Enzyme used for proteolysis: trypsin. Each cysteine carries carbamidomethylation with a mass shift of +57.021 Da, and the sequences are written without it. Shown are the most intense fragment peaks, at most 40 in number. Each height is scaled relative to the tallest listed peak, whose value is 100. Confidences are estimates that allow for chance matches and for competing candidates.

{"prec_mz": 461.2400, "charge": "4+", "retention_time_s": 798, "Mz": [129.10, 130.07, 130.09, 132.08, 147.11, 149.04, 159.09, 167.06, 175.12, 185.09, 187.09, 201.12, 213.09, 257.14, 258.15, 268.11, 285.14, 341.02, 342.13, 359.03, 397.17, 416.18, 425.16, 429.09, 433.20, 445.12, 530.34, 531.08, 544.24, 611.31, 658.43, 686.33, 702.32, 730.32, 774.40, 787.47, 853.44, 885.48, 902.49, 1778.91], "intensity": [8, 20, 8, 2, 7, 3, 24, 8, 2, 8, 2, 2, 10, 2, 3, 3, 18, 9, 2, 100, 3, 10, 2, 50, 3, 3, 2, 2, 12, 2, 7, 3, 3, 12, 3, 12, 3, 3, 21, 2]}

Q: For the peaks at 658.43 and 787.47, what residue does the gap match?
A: The interval measures 129.04 and matches glutamate (E), residue mass 129.04.

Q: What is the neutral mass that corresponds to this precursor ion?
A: That works out to 1840.931 Da: (m/z − 1.00728) × 4.

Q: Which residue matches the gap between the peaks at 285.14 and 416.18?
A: The interval measures 131.04 and matches methionine (M), residue mass 131.04.

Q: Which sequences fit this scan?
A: FHMQWLPDELRIEK [0.99]

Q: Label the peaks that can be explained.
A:
147.11 → y1
658.43 → y5
787.47 → y6
902.49 → y7
285.14 → b2
416.18 → b3
544.24 → b4
730.32 → b5
129.10 → y1-18
130.09 → y1-17
258.15 → y2-18
257.14 → a2
702.32 → a5
342.13 → PDE internal
397.17 → HMQ internal
159.09 → Imm-W

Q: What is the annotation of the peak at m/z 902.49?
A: The ion y7 accounts for m/z 902.49: the last 7 residues (DELRIEK), charge 1+.